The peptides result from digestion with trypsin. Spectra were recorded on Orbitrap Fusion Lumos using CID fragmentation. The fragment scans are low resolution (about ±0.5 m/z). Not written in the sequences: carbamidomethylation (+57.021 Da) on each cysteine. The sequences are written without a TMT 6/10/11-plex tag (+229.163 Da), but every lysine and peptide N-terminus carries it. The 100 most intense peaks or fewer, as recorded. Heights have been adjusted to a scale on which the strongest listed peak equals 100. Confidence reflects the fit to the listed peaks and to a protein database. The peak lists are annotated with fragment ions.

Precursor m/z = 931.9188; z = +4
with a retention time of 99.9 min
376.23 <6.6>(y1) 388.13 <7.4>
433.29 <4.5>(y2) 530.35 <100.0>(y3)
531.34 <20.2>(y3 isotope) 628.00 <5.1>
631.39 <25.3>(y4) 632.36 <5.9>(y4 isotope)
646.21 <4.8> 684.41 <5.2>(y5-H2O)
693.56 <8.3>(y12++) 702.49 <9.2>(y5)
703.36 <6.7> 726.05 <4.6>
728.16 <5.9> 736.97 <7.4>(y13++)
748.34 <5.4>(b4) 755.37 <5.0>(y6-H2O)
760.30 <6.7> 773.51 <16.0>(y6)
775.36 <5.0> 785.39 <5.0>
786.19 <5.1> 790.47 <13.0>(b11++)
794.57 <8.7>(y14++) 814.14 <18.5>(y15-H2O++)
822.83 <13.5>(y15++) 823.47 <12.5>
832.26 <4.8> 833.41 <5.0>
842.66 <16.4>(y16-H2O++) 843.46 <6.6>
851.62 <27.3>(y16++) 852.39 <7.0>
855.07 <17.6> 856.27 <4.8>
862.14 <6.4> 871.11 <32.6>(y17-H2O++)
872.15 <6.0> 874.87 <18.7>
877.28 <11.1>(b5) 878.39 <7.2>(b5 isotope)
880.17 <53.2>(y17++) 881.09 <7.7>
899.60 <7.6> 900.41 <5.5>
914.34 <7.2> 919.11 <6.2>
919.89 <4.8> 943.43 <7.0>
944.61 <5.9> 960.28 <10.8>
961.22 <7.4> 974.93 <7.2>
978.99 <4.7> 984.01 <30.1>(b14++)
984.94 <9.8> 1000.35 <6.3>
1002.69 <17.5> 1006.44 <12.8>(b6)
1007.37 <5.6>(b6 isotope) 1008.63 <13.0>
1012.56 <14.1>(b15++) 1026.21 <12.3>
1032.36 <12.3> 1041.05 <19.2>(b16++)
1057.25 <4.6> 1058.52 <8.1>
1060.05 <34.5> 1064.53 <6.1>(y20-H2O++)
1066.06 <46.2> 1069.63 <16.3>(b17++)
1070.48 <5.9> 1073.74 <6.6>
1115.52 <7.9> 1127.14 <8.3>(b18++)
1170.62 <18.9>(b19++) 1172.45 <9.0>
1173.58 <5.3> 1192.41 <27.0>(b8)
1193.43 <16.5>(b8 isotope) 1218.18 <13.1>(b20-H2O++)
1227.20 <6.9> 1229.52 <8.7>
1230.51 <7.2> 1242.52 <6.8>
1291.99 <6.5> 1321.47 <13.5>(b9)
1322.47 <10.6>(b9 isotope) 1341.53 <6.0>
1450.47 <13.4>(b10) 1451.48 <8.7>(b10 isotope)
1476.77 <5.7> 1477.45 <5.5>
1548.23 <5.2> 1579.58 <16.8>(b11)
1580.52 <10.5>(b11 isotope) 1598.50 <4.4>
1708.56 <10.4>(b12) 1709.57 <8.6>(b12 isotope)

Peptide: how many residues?
Length: 31 residues.

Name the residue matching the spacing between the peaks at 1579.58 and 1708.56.
Here the gap is 128.98, a match for glutamate (E) with its residue mass of 129.04.

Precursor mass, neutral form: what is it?
The m/z less the proton mass (1.00728), all multiplied by 4, is 3723.646 Da.

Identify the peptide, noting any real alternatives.
MEEEEEGEEEEEEEGGGDSLEVDGVAATPGK
Assignment confidence: 99%

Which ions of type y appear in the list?
y1, y2, y3, y4, y5, y6, y12, y13, y14, y15, y16 and y17.